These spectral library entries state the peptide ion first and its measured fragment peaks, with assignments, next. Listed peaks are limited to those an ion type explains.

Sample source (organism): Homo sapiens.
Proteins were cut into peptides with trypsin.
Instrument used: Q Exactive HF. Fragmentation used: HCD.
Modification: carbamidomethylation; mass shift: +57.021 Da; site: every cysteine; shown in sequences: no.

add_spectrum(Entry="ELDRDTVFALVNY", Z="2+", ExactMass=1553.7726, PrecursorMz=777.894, mz=[120.081, 136.076, 157.133, 173.130, 182.081, 185.129, 185.165, 186.124, 189.085, 191.118, 201.122, 213.159, 214.119, 215.140, 217.082, 219.113, 278.113, 279.098, 284.198, 296.124, 318.181, 327.203, 332.197, 378.167, 395.192, 415.204, 479.738, 488.740, 514.260, 515.252, 524.257, 629.288, 712.325, 730.335, 801.408, 811.394, 829.405, 958.458, 976.474, 1019.513, 1029.507, 1030.490, 1047.511, 1132.600, 1142.583, 1160.595, 1231.666, 1259.664, 1373.699], intensity=[397, 245, 37, 19, 164, 69, 74, 20, 26, 31, 26, 72, 217, 19, 47, 76, 69, 377, 28, 359, 24, 32, 46, 57, 65, 41, 23, 78, 23, 50, 81, 27, 20, 60, 100, 107, 278, 59, 304, 186, 74, 21, 999, 317, 51, 737, 337, 333, 33], annotation=["imm F", "imm Y", "int. AL-CO", "int. TV-CO", "y1", "int. AL", "int. LV-CO", "int. VN-CO", "int. DT-CO", "int. FA-CO", "int. TV", "int. LV", "int. VN", "a2", "int. DT", "int. FA", "y2-H2O", "y2-NH3", "int. ALV", "y2", "int. VFA", "int. LVN", "int. FAL", "y3-NH3", "y3", "b7²⁺", "b8-H2O²⁺", "b8²⁺", "b4", "b9-H2O²⁺", "b9²⁺", "b5", "b6-H2O", "b6", "a7", "b7-H2O", "b7", "b8-H2O", "b8", "a9", "b9-H2O", "b9-NH3", "b9", "a10", "b10-H2O", "b10", "a11", "b11", "b12"])
Estimated confidence: 99%

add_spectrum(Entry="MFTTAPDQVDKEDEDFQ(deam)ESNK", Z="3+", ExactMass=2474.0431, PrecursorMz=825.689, mz=[120.081, 129.102, 130.086, 131.081, 147.113, 230.113, 244.129, 251.121, 261.156, 279.116, 284.125, 341.146, 348.189, 362.150, 380.163, 440.214, 459.220, 463.203, 477.230, 534.246, 555.242, 588.251, 606.271, 683.339, 753.342, 868.373, 962.403, 962.910, 979.401, 997.415, 1112.425, 1241.487, 1369.587, 1484.617, 1583.661], intensity=[353, 348, 86, 27, 123, 41, 88, 999, 149, 234, 36, 357, 179, 57, 79, 89, 66, 41, 106, 36, 124, 31, 56, 38, 145, 58, 51, 77, 34, 63, 65, 73, 73, 105, 47], annotation=["imm F", "y1-H2O", "y1-NH3", "y2²⁺", "y1", "y4-H2O²⁺", "y2-NH3", "a2", "y2", "b2", "int. APD", "int. PDQ", "y3", "b3-H2O", "b3", "int. PDQV", "y4-H2O", "b4-H2O", "y4", "b5-H2O", "int. PDQVD", "y5-H2O", "y5", "int. PDQVDK", "y6", "y7", "y16²⁺", "y16²⁺ 13C", "y8-H2O", "y8", "y9", "y10", "y11", "y12", "y13"])
Estimated confidence: 99%